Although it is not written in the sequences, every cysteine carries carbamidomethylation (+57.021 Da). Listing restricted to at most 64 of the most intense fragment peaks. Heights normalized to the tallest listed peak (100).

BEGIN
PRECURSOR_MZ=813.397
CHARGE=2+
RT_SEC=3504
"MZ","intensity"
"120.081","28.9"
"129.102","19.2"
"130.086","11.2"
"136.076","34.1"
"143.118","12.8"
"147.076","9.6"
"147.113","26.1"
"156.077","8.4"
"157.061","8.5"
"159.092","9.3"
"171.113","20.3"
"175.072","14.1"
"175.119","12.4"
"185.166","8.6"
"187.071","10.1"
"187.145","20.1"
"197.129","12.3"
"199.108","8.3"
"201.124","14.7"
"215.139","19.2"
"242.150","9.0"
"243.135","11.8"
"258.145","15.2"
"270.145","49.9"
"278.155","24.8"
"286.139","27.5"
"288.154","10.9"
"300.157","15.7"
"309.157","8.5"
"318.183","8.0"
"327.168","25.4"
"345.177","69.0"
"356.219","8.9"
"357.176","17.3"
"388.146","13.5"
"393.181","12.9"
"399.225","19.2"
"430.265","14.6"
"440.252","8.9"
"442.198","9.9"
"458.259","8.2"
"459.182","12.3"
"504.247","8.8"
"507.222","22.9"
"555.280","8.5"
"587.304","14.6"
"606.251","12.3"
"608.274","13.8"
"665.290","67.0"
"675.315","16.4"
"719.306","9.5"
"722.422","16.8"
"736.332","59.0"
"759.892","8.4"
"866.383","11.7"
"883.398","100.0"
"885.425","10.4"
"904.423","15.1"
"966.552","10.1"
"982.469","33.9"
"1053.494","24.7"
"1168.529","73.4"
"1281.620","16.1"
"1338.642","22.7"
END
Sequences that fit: {"SSLGIDAVFAGTNDMK": "99%"}
PTMs: none
Explained intensity: 77%
Bonds covered: 14 of 15
Observed mass: 1624.779 Da
Peak annotations: 120.081: immonium F, 129.102: y1-H2O+, 130.086: y1-NH3+, 143.118: internal LG-CO, 147.076: a2+, 147.113: y1+, 157.061: b2-H2O+, 171.113: internal LG, 175.072: b2+, 187.071: internal DA, 201.124: internal SL, 258.145: internal SLG, 270.145: b3-H2O+, 278.155: y2+, 286.139: internal GID, 288.154: b3+, 300.157: internal IDA, 318.183: internal AVF, 327.168: b4-H2O+, 345.177: b4+, 357.176: internal GIDA, 388.146: internal GTND, 393.181: y3+, 399.225: internal LGID, 430.265: a5+, 440.252: b5-H2O+, 442.198: y8++, 458.259: b5+, 507.222: y4+, 555.280: b6-H2O+, 608.274: y5+, 665.290: y6+, 719.306: y7-NH3+, 736.332: y7+, 866.383: y8-NH3+, 883.398: y8+, 982.469: y9+, 1053.494: y10+, 1168.529: y11+, 1281.620: y12+, 1338.642: y13+

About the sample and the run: The peptides come from proteins digested with trypsin. Fragment ions were generated by HCD.